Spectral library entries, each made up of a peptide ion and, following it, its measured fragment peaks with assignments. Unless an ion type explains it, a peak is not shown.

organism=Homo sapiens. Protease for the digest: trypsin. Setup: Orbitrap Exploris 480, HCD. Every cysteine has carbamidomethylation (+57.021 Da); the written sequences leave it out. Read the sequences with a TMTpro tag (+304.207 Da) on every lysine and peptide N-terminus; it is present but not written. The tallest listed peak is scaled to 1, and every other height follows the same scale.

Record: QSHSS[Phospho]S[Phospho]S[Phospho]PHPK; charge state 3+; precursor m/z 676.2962
110.071,0.101 "Imm-H"
305.215,0.070 "whole tag"
329.186,0.049 "b3^2"
372.702,0.043 "b4^2"
391.745,0.058 "y4^2"
433.273,0.119 "b1"
451.320,0.092 "y1"
520.305,0.116 "b2"
548.373,1.000 "y2"
629.371,0.066 "a3"
657.364,0.192 "b3"
685.434,0.042 "y3"
726.387,0.044 "b4-18"
744.397,0.062 "b4"
782.486,0.076 "y4"
Confidence: 0.95

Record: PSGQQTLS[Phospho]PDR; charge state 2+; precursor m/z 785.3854
175.119,0.204 "y1"
305.214,0.062 "whole tag"
387.198,0.173 "y3"
456.221,0.033 "y4-98"
489.300,0.040 "b2"
569.305,0.041 "y5-98"
674.381,0.030 "b4"
736.395,1.000 "p-98^2"
802.436,0.072 "b5"
903.482,0.049 "b6"
1016.568,0.039 "b7"
1085.588,0.058 "b8-98"
Confidence: 0.99

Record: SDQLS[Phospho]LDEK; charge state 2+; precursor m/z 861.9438
305.215,0.235 "whole tag"
392.246,0.114 "b1"
451.320,0.342 "y1"
507.273,0.391 "b2"
562.355,0.091 "y2-18"
580.362,0.375 "y2"
607.336,0.037 "a3"
635.333,0.242 "b3"
695.389,0.162 "y3"
720.422,0.050 "a4"
748.416,0.179 "b4"
808.479,0.112 "y4"
812.955,1.000 "p-98^2"
817.435,0.142 "b5-98"
877.493,0.125 "y5-98"
930.524,0.130 "b6-98"
990.583,0.109 "y6-98"
1045.550,0.263 "b7-98"
1118.640,0.074 "y7-98"
1174.594,0.071 "b8-98"
1233.661,0.057 "y8-98"
Confidence: 0.99

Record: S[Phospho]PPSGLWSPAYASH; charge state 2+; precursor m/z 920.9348
110.071,0.927 "Imm-H"
136.076,0.336 "Imm-Y"
141.102,0.125 "PA-28 internal"
156.077,1.000 "y1"
159.092,0.197 "Imm-W"
167.082,0.095 "PS-18 internal"
169.097,0.227 "PA internal"
185.092,0.161 "PS internal"
225.098,0.278 "y2-18"
243.109,0.614 "y2"
256.129,0.111 "SPA internal"
305.214,0.374 "whole tag"
314.147,0.314 "y3"
332.161,0.157 "PAY internal"
403.198,0.115 "PAYA internal"
477.209,0.208 "y4"
490.231,0.165 "PAYAS internal"
638.332,0.104 "PPSGLW internal"
645.299,0.642 "y6"
712.393,0.253 "b5-98"
732.332,0.222 "y7"
810.369,0.108 "b5"
825.479,0.471 "b6-98"
923.460,0.183 "b6"
1011.561,0.231 "b7-98"
1098.593,0.330 "b8-98"
1178.560,0.178 "b8-18"
1272.600,0.128 "y12"
1369.661,0.334 "y13"
Confidence: 0.98

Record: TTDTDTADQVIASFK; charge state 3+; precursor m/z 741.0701
120.081,0.241 "Imm-F"
145.097,0.071 "TA-28 internal"
173.092,0.101 "TA internal"
185.129,0.075 "IA internal"
187.071,0.142 "AD internal"
199.072,0.100 "TD-18 internal"
217.083,0.104 "TD internal"
244.093,0.227 "DQ internal"
288.119,0.159 "DTA internal"
305.214,0.176 "whole tag"
315.131,0.076 "ADQ internal"
406.262,0.170 "b1"
451.320,1.000 "y1"
507.310,0.155 "b2"
598.389,0.456 "y2"
622.336,0.732 "b3"
685.421,0.754 "y3"
705.375,0.065 "b4-18"
723.384,0.383 "b4"
738.449,0.063 "y4-18"
756.457,0.700 "y4"
838.412,0.947 "b5"
869.541,0.359 "y5"
921.445,0.258 "b6-18"
939.458,0.367 "b6"
992.487,0.067 "b7-18"
1010.493,0.220 "b7"
1125.522,0.431 "b8"
1253.584,0.191 "b9"
Confidence: 0.99

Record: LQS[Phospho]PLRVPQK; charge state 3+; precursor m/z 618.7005
305.215,0.585 "whole tag"
418.298,0.354 "b1"
451.319,1.000 "y1"
491.313,0.290 "b6-98^2"
546.355,0.099 "b2"
571.374,0.226 "y7^2"
586.042,0.654 "p-98^3"
615.380,0.329 "b3-98"
676.431,0.511 "y3"
775.501,0.120 "y4"
Confidence: 0.99